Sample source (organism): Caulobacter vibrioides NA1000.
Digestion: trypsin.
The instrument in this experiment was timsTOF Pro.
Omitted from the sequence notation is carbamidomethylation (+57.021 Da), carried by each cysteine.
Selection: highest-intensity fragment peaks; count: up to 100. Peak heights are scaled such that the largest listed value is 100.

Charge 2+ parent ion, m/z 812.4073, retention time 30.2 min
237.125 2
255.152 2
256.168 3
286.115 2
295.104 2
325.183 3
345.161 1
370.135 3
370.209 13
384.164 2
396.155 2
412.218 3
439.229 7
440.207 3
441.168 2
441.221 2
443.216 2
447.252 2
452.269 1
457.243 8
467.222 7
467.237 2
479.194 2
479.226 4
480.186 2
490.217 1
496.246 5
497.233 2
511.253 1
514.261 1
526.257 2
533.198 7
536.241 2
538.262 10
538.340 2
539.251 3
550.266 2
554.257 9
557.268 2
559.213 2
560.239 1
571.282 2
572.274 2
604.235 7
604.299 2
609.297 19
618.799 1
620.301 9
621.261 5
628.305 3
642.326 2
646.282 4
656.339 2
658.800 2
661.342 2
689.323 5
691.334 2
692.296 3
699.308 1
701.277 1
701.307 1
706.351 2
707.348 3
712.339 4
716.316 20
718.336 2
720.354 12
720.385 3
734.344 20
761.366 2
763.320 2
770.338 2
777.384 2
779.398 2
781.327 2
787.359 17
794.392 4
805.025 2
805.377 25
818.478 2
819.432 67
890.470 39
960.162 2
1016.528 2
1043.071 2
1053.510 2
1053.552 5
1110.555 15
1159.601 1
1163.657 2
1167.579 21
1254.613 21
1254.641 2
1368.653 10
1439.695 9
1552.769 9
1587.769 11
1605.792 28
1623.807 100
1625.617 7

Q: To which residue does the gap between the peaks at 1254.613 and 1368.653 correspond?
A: The gap is 114.040, which matches asparagine (N), residue mass 114.043.

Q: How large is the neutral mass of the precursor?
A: M = (m/z − 1.00728) × 2 = 1622.800 Da.

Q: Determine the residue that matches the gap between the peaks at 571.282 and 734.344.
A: The peaks are 163.062 apart, matching tyrosine (Y) with residue mass 163.063.

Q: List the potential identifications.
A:
  ALANSGGYAPIAAYER - near certain

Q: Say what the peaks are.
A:
mz,ion
256.168,b3
370.209,b4
439.229,b5-H2O
440.207,b5-NH3
457.243,b5
467.222,y3
496.246,b6-H2O
497.233,b6-NH3
514.261,b6
538.262,y4
554.257,b7-NH3
571.282,b7
609.297,y5
618.799,y12-H2O++
706.351,a8
720.354,y14++
734.344,b8
777.384,a9
805.377,b9
819.432,y7
890.470,y8
1110.555,y10
1167.579,y11
1254.613,y12
1368.653,y13
1439.695,y14
1552.769,y15
1623.807,precursor

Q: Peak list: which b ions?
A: b3, b4, b5, b6, b7, b8 and b9.

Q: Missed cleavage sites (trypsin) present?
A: None were missed.

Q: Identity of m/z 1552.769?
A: For m/z 1552.769, the assignment is y15: the last 15 residues (LANSGGYAPIAAYER), charge 1+.